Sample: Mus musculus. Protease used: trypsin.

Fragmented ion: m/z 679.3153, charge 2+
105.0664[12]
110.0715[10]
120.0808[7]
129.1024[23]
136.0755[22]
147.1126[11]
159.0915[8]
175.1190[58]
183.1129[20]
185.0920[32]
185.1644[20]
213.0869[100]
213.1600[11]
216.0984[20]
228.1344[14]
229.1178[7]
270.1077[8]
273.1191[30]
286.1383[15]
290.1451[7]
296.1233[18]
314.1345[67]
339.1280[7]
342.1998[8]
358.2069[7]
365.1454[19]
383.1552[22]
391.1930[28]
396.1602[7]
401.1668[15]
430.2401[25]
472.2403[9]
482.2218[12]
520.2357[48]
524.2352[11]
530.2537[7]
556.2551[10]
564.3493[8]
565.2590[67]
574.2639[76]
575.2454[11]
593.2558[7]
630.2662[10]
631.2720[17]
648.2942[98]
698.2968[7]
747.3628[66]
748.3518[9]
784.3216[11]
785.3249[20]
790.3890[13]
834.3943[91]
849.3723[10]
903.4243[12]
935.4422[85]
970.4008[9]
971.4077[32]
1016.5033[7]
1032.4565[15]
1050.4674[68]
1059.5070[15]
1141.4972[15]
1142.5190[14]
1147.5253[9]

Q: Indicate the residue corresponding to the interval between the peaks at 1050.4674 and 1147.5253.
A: The spacing comes out at 97.0579. That corresponds to proline (P), residue mass 97.0528.

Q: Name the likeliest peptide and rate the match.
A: [Gln->pyro-Glu]-QVPDTSVQETDR
Estimated confidence: 99%

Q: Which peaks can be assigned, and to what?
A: [(175.1190, "y1"), (290.1451, "y2"), (391.1930, "y3"), (520.2357, "y4"), (648.2942, "y5"), (747.3628, "y6"), (834.3943, "y7"), (935.4422, "y8"), (1050.4674, "y9"), (1147.5253, "y10"), (574.2639, "y10++"), (524.2352, "b5"), (273.1191, "y2-NH3"), (631.2720, "y5-NH3"), (1032.4565, "y9-H2O"), (565.2590, "y10-H2O++"), (593.2558, "b6-H2O"), (183.1129, "a2"), (185.0920, "internal PD-CO"), (213.0869, "internal PD"), (228.1344, "internal VQ"), (296.1233, "internal PDT-H2O"), (314.1345, "internal PDT"), (401.1668, "internal PDTS")]

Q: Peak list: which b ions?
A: b5.

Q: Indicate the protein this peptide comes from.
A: ER membrane protein complex subunit 4 (Emc4, Q9CZX9), residues 51 to 62.